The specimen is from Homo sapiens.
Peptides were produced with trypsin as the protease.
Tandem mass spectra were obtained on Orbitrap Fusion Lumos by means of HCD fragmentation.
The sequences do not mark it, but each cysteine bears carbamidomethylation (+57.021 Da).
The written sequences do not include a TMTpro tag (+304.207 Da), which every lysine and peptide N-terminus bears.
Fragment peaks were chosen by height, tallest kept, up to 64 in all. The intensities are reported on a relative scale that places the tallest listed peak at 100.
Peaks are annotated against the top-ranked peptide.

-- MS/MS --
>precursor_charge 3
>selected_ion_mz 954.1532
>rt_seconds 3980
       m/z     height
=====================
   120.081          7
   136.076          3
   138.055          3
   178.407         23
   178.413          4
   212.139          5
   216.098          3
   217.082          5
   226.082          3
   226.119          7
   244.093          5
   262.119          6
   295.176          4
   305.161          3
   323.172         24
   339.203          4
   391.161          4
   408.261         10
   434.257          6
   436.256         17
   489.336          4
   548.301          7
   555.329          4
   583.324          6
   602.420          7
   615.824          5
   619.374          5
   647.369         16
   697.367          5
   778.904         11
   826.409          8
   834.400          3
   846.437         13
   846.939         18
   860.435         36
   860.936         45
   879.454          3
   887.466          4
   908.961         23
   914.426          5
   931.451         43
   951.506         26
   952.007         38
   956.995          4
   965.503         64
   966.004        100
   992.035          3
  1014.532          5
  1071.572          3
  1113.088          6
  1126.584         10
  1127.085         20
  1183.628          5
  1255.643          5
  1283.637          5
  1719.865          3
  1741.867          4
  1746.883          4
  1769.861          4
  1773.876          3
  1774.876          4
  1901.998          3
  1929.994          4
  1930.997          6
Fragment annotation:
120.081,imm(F)
136.076,imm(Y)
217.082,y(2)-H2O
323.172,internal PPQ
339.203,internal PQI
391.161,internal FNE
434.257,b(1)
436.256,internal LPPQ
548.301,b(2)
583.324,internal PPQIF
615.824,b(8)^2+
619.374,a(3)
647.369,b(3)
697.367,internal PPQIFN
778.904,b(12)^2+
834.400,y(7)
860.435,b(13)^2+
860.936,b(13)^2+ iso1
908.961,b(14)^2+
914.426,y(8)-NH3
931.451,y(8)
956.995,b(15)-NH3^2+
965.503,b(15)^2+
966.004,b(15)^2+ iso1
1126.584,b(18)^2+
1127.085,b(18)^2+ iso1
1719.865,b(13)
1901.998,a(15)
1929.994,b(15)
1930.997,b(15) iso1
Interpretation: ENVPENSRPATGYPLPPQIFNES, fairly high, 90%
Mods: only the fixed ones; Error: +0.5 ppm; Protein match: Adapter SH3BGRL (SH3BGRL, O75368); Neutral mass: 2859.438 Da